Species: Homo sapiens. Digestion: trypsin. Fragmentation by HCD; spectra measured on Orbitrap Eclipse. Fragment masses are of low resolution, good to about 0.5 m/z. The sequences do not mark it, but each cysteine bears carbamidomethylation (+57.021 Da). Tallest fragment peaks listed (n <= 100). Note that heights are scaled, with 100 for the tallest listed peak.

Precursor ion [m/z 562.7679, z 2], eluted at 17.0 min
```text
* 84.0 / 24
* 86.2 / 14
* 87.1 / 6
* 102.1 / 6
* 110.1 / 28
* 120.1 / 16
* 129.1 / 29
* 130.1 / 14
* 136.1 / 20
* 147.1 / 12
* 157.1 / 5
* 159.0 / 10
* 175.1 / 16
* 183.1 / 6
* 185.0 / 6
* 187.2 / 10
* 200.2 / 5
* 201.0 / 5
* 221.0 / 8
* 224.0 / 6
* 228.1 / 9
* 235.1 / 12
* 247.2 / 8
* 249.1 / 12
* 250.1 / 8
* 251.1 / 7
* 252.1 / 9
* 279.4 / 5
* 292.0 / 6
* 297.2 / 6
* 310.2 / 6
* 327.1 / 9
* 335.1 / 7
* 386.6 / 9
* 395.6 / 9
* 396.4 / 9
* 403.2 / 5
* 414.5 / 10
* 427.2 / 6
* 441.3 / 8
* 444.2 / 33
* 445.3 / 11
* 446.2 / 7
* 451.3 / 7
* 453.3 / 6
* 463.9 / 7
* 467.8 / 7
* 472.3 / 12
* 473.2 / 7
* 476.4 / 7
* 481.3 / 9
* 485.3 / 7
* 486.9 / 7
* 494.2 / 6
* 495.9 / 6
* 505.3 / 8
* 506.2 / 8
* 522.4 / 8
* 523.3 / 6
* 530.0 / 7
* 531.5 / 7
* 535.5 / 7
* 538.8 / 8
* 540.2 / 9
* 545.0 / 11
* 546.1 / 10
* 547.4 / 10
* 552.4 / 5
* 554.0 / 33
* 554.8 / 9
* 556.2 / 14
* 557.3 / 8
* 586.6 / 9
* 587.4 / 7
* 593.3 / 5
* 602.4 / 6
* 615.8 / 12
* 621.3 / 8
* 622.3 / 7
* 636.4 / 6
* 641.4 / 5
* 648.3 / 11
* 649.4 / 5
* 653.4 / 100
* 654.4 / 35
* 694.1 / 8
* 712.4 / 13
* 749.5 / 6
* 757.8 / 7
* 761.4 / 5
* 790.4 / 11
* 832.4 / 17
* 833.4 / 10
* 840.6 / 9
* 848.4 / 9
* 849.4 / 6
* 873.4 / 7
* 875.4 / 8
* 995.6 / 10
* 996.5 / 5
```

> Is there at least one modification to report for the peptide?
None to report.

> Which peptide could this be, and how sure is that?
YGNHPAFYR (99%)

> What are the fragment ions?
110.1 = imm(H), 120.1 = imm(F), 157.1 = y1-H2O, 175.1 = y1, 221.0 = b2, 335.1 = b3, 472.3 = b4, 481.3 = y8²⁺, 485.3 = y3, 552.4 = b5-NH3, 554.0 = parent-H2O²⁺, 556.2 = y4, 653.4 = y5, 654.4 = y5 13C, 790.4 = y6